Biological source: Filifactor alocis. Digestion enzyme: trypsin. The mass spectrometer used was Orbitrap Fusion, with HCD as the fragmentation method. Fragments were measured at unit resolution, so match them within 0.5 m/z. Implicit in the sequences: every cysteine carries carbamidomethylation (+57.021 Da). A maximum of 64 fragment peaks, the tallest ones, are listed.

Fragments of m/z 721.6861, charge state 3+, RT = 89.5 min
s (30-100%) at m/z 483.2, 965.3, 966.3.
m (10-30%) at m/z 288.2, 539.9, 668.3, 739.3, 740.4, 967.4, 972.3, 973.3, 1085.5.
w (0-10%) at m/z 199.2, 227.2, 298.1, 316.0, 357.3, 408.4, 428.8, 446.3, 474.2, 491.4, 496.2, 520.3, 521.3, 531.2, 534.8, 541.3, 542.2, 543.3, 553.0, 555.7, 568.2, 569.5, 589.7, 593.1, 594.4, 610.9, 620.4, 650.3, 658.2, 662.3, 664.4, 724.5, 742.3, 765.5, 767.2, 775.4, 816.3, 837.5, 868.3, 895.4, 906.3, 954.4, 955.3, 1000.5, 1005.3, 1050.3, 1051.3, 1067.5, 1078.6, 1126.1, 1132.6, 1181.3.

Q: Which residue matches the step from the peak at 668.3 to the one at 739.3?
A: The distance between the peaks is 71.0, which fits the residue mass of alanine (A), 71.0.

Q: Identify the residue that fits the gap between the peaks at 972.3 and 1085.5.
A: It works out to 113.2, which fits leucine or isoleucine (L/I) (residue mass 113.1).

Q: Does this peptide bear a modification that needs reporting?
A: No, nothing to report.

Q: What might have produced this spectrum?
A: LQNGETVDDILPEAFSVCR, firm

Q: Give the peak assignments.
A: 483.2 is y8 2+, 521.3 is y4, 539.9 is y9 2+, 542.2 is b5, 543.3 is b10 2+, 650.3 is y5-H2O, 668.3 is y5, 739.3 is y6, 740.4 is y6 iso1, 742.3 is b7, 868.3 is y7, 954.4 is b9-H2O, 955.3 is b9-NH3, 965.3 is y8, 966.3 is y8 iso1, 972.3 is b9, 973.3 is b9 iso1, 1078.6 is y9, 1085.5 is b10

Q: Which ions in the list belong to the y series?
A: y4, y5, y6, y7, y8 and y9.

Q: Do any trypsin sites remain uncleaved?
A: None were missed.

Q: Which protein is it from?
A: Protein translocase subunit SecA (secA, E8RK69), residues 49 to 67.

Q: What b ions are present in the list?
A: b5, b7, b9 and b10.